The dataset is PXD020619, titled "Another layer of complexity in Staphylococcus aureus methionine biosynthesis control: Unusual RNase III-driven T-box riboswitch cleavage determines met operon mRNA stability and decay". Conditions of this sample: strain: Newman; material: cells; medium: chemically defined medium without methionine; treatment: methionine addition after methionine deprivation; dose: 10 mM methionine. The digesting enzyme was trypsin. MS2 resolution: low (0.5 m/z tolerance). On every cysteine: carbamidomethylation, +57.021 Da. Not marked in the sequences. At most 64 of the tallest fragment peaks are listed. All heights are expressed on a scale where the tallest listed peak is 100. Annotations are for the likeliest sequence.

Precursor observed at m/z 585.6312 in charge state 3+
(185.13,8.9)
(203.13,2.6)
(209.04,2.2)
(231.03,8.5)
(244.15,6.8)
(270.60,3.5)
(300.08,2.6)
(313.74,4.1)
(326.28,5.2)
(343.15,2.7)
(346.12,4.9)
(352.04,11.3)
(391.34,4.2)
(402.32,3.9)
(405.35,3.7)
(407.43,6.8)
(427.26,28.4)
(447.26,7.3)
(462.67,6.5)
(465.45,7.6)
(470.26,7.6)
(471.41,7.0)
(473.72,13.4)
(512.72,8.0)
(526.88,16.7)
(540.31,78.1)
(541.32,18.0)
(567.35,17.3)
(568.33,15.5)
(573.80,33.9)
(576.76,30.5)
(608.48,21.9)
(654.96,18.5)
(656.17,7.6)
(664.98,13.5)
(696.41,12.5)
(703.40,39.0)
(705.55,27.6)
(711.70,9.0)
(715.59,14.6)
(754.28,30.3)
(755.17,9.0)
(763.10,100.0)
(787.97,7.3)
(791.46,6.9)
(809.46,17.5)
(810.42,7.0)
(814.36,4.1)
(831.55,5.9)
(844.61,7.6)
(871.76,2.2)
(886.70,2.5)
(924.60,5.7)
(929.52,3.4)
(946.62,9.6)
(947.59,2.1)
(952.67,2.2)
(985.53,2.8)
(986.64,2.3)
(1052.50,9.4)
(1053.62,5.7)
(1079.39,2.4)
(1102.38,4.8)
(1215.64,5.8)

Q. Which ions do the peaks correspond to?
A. 326.28 is y3 +NGK[Label:13C(6)15N(2)], 427.26 is y4 +T, 540.31 is y5 +L, 703.40 is y6 +Y, 831.55 is y7 +Q, 946.62 is y8 +D, 473.72 is y8++, 654.96 is y11++ +K[Label:13C(6)15N(2)]LI, 705.55 is y12++ +T, 763.10 is y13++ +D, 231.03 is b2 +DD, 346.12 is b3 +D, 447.26 is b4 +T, 809.46 is b7 +K[Label:13C(6)15N(2)]LI, 405.35 is b7++, 924.60 is b8 +D, 462.67 is b8++, 1052.50 is b9 +Q, 526.88 is b9++, 1215.64 is b10 +Y, 608.48 is b10++, 664.98 is b11++ +L, 715.59 is b12++ +T, 791.46 is b7-H2O, 203.13 is a2, 696.41 is b6 or y12-H2O++, 541.32 is y5 M+1, 810.42 is b7 M+1, 947.59 is y8 M+1, 1053.62 is b9 M+1

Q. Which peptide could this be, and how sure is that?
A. DDDTK[Label:13C(6)15N(2)]LIDQYLTNGK[Label:13C(6)15N(2)]
Chance of being right: 99%

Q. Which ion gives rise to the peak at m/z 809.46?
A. m/z 809.46, ion b7, the first 7 residues (DDDTKLI), charge 1+.